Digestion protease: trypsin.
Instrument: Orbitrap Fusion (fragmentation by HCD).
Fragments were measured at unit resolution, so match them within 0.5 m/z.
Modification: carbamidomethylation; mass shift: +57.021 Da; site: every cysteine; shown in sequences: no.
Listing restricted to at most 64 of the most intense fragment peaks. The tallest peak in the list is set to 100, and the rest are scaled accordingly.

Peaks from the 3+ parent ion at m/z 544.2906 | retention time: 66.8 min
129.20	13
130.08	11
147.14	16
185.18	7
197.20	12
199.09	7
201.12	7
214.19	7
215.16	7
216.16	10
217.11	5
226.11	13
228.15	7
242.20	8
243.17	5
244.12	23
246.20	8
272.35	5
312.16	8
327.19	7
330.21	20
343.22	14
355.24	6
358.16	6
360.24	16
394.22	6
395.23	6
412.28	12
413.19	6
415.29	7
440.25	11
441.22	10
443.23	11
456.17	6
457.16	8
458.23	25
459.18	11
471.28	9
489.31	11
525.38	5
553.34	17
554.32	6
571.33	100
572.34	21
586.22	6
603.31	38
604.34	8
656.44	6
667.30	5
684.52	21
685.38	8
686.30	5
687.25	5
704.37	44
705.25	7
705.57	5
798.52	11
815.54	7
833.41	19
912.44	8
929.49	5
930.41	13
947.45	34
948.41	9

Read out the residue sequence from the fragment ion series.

The precursor at m/z 544.2906 with charge 3+ has a neutral mass of 1629.850 Da.

From the C-terminus, the y series, with water plus one proton (19.018) as its origin:
y1 147.14: +128.12 = K/Q
y2 246.20: +99.06 = V
y3 360.24: +114.04 = N
y4 489.31: +129.07 = E
y5 603.31: +114.00 = N
y6 704.37: +101.06 = T
y7 833.41: +129.04 = E
y8 947.45: +114.04 = N
From: last y ion; to: whole peptide (MH+); difference: 683.41 = a gap of unknown composition

The b series is read from the N-terminus and starts from a proton (1.007):
b2 242.20: +241.19 = possibly K/Q + L/I
b4 458.23: +216.03 = possibly D + T, or E + S
b5 571.33: +113.10 = L/I
b7 798.52: +227.19 = possibly A + R, or K/Q + V, or L/I + N

Joining the ladders at b 571.33 and y 947.45: 113.08 = L/I

Putting the steps together: [gap 241.19][gap 216.03]LLNETNENV(K/Q). This is not a full sequence. Leu and Ile weigh the same, so both are written L.

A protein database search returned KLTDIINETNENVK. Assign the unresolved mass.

The gap of 241.19 is KL, calculated 241.179.
The gap of 216.03 is TD, calculated 216.075.
The whole peptide comes to 1629.857 Da, against 1629.850 measured.

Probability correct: 0.99
Interpreted peaks:
y1-H2O+ 129.20
y1+ 147.14
a2+ 214.19
y2-H2O+ 228.15
b2+ 242.20
y2+ 246.20
b3+ or y3-NH3+ 343.22
y3+ 360.24
b4-H2O+ 440.25
b4+ 458.23
y4-H2O+ 471.28
y4+ 489.31
b5-H2O+ 553.34
b5+ 571.33
b5+ M+1 572.34
y5+ 603.31
y5+ M+1 604.34
a6+ 656.44
b6+ or b12-H2O++ 684.52
y6+ 704.37
y6+ M+1 705.25
b7+ 798.52
y7+ 833.41
y8-NH3+ 930.41
y8+ 947.45
y8+ M+1 948.41